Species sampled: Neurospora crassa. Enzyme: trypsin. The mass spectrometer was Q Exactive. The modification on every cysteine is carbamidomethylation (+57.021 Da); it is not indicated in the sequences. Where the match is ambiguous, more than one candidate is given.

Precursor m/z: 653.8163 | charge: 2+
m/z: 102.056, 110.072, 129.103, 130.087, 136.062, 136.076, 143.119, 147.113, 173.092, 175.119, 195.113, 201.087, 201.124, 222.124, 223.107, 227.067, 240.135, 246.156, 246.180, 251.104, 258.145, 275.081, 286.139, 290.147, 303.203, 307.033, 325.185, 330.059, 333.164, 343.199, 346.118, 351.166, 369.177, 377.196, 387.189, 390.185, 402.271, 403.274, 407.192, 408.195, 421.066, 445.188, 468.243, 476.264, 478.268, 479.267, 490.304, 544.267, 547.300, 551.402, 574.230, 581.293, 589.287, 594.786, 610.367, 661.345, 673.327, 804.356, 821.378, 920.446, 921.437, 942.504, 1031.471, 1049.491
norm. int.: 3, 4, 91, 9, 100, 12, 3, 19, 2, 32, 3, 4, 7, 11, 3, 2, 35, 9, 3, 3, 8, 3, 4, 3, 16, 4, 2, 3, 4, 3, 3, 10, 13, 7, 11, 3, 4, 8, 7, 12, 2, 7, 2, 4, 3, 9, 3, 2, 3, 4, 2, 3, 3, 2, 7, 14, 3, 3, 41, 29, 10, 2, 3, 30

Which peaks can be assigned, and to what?
y1+ = 175.12, y2+ = 246.16, y3+ = 377.20, y4+ = 476.26, y5+ = 547.30, y6+ = 661.35, y7+ = 821.38, y8+ = 920.45, y9+ = 1049.49, y10++ = 589.29, b2+ = 258.15, b3+ = 387.19, y7-NH3+ = 804.36, y9-H2O+ = 1031.47, b2-H2O+ = 240.14, b3-H2O+ = 369.18, b4-H2O+ = 468.24, a1+ = 102.06, internal CNA = 346.12, internal VCNA = 445.19

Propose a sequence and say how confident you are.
{"EKEVCNAVMAR": "very high, 99%"}